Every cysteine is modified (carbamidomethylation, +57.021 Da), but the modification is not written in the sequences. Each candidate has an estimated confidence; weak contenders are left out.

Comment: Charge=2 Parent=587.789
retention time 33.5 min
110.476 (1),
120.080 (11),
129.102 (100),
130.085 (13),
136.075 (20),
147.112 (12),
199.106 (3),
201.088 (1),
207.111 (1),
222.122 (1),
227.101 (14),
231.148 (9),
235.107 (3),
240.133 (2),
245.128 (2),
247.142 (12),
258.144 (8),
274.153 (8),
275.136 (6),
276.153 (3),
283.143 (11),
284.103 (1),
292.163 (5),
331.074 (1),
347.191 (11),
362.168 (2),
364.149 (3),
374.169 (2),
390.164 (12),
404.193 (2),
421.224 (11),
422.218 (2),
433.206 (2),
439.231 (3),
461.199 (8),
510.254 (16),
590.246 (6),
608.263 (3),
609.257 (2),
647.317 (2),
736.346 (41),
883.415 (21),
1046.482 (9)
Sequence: KYFPEYAEK - 99%
PTMs: none; Elemental formula: C57H79N11O16; Monoisotopic mass: 1173.5706 Da; Protein match: Omega-amidase NIT2 (NIT2, Q9NQR4); Taxon: Homo sapiens; Precursor neutral mass: 1173.563 Da; Order not fixed by the main ion series: P4-E5
Annotated peaks: 147.11 y(1) | 276.15 y(2) | 347.19 y(3) | 510.25 y(4) | 736.35 y(6) | 883.42 y(7) | 1046.48 y(8) | 292.16 b(2) | 439.23 b(3) | 129.10 y(1)-H2O | 130.09 y(1)-NH3 | 258.14 y(2)-H2O | 433.21 y(7)-H2O++ | 274.15 b(2)-H2O | 275.14 b(2)-NH3 | 421.22 b(3)-H2O | 647.32 b(5)-H2O | 199.11 internal-PE-CO | 207.11 internal-YA-CO | 227.10 internal-PE | 235.11 internal-YA | 245.13 internal-FP | 364.15 internal-EYA | 374.17 internal-FPE | 390.16 internal-PEY | 461.20 internal-PEYA | 590.25 internal-PEYAE | 120.08 immonium F | 136.08 immonium Y

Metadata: Derived from Homo sapiens. Fragmentation: HCD.